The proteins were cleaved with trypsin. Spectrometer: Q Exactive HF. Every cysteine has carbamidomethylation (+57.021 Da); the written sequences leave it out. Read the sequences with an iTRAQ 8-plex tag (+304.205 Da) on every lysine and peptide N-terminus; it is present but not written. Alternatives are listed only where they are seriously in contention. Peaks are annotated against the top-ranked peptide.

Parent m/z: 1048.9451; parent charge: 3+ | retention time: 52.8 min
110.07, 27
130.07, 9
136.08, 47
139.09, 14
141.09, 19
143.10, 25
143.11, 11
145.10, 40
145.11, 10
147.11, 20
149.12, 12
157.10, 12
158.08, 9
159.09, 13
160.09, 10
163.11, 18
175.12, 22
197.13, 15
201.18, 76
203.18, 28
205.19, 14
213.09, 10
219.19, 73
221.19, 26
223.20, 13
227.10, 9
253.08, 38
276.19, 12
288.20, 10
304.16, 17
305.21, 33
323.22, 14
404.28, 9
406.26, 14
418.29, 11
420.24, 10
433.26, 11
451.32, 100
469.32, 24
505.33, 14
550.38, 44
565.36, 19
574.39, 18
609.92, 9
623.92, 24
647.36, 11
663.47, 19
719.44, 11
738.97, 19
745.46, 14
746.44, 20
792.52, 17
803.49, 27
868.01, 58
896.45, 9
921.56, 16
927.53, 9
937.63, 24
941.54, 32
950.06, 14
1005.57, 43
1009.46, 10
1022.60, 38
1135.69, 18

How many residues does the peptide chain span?
19 residues long.

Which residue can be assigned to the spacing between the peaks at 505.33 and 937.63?
The gap is 432.30, which matches lysine (K) with an iTRAQ 8-plex tag, residue mass 432.30.

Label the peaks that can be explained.
406.26 = b1 | 451.32 = y1 | 469.32 = b3 2+ | 505.33 = b2 | 550.38 = y2 | 574.39 = b5 2+ | 623.92 = b6 2+ | 663.47 = y3 | 738.97 = b8 2+ | 792.52 = y4 | 803.49 = b9 2+ | 868.01 = b10 2+ | 921.56 = y5 | 937.63 = b3 | 941.54 = b11 2+ | 1005.57 = b12 2+ | 1022.60 = y6 | 1135.69 = y7

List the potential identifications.
TVKPLVTEEEFQLTEEIVK
Certainty: high, 99%

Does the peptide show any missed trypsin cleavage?
No site was missed.